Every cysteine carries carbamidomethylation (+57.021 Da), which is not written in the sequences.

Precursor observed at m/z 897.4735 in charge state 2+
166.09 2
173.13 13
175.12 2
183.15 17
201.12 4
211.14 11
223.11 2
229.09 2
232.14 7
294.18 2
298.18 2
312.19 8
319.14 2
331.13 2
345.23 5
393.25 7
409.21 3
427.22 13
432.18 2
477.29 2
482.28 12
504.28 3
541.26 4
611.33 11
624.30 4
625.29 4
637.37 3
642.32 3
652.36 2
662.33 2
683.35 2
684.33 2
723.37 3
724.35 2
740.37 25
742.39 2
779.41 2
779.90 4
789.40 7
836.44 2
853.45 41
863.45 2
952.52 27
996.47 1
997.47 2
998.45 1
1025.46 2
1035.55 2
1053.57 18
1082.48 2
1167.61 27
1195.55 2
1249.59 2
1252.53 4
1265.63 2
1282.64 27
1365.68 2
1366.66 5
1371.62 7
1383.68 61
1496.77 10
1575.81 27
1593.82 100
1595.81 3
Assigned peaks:
173.13,a2
175.12,y1
183.15,PL-CO internal
201.12,b2
211.14,PL internal
232.14,y2
294.18,PLT-H2O internal
298.18,b3
312.19,PLT internal
345.23,y3
393.25,b4-H2O
427.22,PLTD internal
482.28,y4
541.26,PLTDN internal
611.33,y5
683.35,y12-H2O^2
723.37,b7-H2O
724.35,b7-NH3
740.37,y6
853.45,y7
952.52,y8
1035.55,y9-H2O
1053.57,y9
1167.61,y10
1282.64,y11
1365.68,y12-H2O
1366.66,y12-NH3
1383.68,y12
1496.77,y13
1575.81,y14-H2O
1593.82,y14
Top candidate: TVPLTDNTVIEEHLGR (secure)
Mods: none | Share of listed intensity explained: 85% | Bonds covered: 14 of 15

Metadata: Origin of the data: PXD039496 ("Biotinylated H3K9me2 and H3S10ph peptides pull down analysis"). The material is from Mus musculus. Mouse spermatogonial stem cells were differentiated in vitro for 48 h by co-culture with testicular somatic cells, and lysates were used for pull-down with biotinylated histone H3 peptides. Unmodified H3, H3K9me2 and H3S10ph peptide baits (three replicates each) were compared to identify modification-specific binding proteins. Conditions of this sample: strain: EGFP-SSC cell line; material: spermatogonial stem cell lysate; treatment: H3S10ph peptide bait; time: 48 h differentiation co-culture; extract: biotin-streptavidin peptide pull-down, on-bead digest. Proteins were digested with trypsin. Mass spectrometer used: Orbitrap Fusion Lumos. The software merged each recognised isotope cluster into one peak at charge 1.